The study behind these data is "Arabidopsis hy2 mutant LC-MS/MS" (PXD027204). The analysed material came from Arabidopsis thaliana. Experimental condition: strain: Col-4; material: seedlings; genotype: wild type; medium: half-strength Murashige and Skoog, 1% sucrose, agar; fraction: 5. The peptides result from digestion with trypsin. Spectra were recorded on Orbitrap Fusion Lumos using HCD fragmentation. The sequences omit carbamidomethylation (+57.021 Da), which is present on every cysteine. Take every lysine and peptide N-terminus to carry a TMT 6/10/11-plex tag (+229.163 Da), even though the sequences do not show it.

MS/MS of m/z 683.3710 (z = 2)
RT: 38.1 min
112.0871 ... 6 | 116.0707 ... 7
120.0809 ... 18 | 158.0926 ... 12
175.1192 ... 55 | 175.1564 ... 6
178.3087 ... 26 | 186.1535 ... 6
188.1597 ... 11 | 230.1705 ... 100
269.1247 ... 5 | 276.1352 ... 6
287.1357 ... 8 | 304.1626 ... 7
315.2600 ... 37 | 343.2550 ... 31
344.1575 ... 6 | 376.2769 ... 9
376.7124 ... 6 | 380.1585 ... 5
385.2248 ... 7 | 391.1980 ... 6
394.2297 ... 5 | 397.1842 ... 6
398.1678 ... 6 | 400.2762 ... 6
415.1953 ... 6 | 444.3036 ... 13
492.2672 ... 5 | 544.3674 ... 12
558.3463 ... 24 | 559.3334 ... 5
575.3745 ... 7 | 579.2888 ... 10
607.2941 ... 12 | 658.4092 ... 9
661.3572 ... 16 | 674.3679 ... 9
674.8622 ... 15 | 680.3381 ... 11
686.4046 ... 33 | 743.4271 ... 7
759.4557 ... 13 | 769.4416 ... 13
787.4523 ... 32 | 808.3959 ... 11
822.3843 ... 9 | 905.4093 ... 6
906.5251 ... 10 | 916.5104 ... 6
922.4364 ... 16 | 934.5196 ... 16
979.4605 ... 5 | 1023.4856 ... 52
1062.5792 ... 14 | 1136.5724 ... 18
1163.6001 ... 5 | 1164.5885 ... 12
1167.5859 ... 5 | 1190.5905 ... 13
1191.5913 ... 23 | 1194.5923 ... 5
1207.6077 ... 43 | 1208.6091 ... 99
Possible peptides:
1. LTNQTFQER	confident
Calculated monoisotopic mass: 1364.7251 Da
Precursor mass error: +1.7 ppm
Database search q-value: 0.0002
Precursor neutral mass: 1364.727 Da
Order not shown by the fragments: none
Peak annotations: y1 175.1192, y2 304.1626, y4 579.2888, y5 680.3381, y6 808.3959, y7 922.4364, y8 1023.4856, b1 343.2550, b2 444.3036, b3 558.3463, b4 686.4046, b5 787.4523, b6 934.5196, b7 1062.5792, y1-NH3 158.0926, y2-NH3 287.1357, y3-NH3 415.1953, y7-NH3 905.4093, b5-H2O 769.4416, b6-H2O 916.5104, a1 315.2600, a6 906.5251, precursor-H2O 2+ 674.3679, precursor-NH3 2+ 674.8622, internal FQ 276.1352, internal TNQ 344.1575, imm. R-NH3 112.0871, imm. F 120.0809, intact tag 230.1705
Further peaks fit a co-eluting peptide: FDDTNPAK (2+), giving y1 376.2769, b2 492.2672, y3 544.3674, b3 607.2941, y4 658.4092, y5 759.4557, b5 822.3843